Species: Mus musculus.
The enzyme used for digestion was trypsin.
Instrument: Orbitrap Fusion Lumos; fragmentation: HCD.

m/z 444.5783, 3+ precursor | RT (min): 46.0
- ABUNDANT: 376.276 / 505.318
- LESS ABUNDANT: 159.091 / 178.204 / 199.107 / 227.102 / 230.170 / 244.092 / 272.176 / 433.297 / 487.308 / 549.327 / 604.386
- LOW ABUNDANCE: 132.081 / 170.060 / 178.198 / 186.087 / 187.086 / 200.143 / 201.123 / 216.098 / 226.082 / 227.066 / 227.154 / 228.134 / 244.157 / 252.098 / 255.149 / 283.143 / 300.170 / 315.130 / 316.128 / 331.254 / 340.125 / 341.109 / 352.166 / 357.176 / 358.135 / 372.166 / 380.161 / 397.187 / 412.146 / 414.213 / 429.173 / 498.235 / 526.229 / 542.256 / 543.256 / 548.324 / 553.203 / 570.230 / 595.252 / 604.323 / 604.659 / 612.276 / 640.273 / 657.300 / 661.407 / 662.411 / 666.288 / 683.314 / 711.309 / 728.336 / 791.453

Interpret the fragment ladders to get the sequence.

With a charge of 3+, the precursor at m/z 444.5783 amounts to 1330.713 Da as a neutral molecule.

y ladder, read from the C-terminal end, beginning with water plus a proton (19.018):
y1 376.276: +357.258 = K(+229.16)
y2 505.318: +129.042 = E
y3 604.386: +99.068 = V
Mass difference, last y ion to MH+: 727.33 = a gap that this step does not resolve

The b ladder begins at 1.007 (a proton) and is read from the N-terminus:
b2 300.170: +299.163 = a gap (could be L/I + W, in either order)
b3 414.213: +114.043 = N
b4 543.256: +129.043 = E
b5 657.300: +114.044 = N
b6 728.336: +71.036 = A
MH+ - H2O - last b ion: 585.37 = a gap that this step does not resolve

Sequence with mass gaps: <gap 299.163>NENAVEK(+229.16).

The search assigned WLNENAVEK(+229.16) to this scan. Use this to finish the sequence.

- WL: calculated 299.163, observed 299.163
Its calculated mass is 1330.708 Da, and the precursor gives 1330.713.

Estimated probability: 99%
Peak labels:
m/z 159.091: Imm-W
m/z 186.087: int(NA)
m/z 216.098: int(NE-CO)
m/z 226.082: int(NE-H2O)
m/z 228.134: int(LN)
m/z 230.170: tag ion
m/z 244.092: int(NE)
m/z 244.157: y2-H2O++
m/z 272.176: a2
m/z 300.170: b2
m/z 315.130: int(ENA)
m/z 340.125: int(NEN-H2O)
m/z 357.176: int(LNE)
m/z 358.135: int(NEN)
m/z 376.276: y1
m/z 397.187: b3-NH3
m/z 414.213: b3
m/z 429.173: int(NENA)
m/z 487.308: y2-H2O
m/z 505.318: y2
m/z 526.229: b4-NH3
m/z 543.256: b4
m/z 604.386: y3
m/z 640.273: b5-NH3
m/z 657.300: b5
m/z 711.309: b6-NH3
m/z 728.336: b6